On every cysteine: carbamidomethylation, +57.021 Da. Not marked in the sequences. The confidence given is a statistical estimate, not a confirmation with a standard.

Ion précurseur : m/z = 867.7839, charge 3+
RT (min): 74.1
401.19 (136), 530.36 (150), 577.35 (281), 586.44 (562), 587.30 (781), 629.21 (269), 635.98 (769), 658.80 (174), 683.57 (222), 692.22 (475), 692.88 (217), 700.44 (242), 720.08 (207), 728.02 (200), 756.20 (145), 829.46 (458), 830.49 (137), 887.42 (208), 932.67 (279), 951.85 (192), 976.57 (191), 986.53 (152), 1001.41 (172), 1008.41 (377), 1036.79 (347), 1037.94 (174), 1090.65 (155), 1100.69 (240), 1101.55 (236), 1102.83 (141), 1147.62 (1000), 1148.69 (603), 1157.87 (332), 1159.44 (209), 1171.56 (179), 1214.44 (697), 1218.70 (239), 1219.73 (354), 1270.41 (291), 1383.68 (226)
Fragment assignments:
401.19,y3
530.36,y4
587.30,y5
700.44,y6
829.46,y7
976.57,y8
1090.65,y9
1147.62,y10
1218.70,y11
629.21,b6
1001.41,b9
1171.56,b11
586.44,b11^2+
635.98,b12^2+
1383.68,b13
692.22,b13^2+
728.02,b14^2+
756.20,b15^2+
887.42,b17^2+
951.85,b18^2+
1008.41,b19^2+
1036.79,b20^2+
1157.87,b22^2+
1214.44,b23^2+
683.57,b13-H2O^2+
830.49,y7 isotope
1148.69,y10 isotope
Best candidate: NNNGQTPFQVAVIAGNFELGELIR
Certainty: almost certain, 99%
PTMs: none
Molecular formula: C115H181N33O36
Intensity explained: 76%
Cleavages seen: 15 of 23
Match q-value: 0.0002
Observed mass: 2600.330 Da

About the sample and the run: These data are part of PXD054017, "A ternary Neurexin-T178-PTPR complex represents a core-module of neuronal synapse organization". Organisms in this study: Mus musculus and Rattus norvegicus. Sample conditions: material: brain membrane fraction; treatment: affinity purification with anti-NRX1A; method: Orbitrap Elite, CID top10. Cleavage enzyme: trypsin. The technique used to fragment the peptides was CID. Fragments were measured at unit resolution, so match them within 0.5 m/z.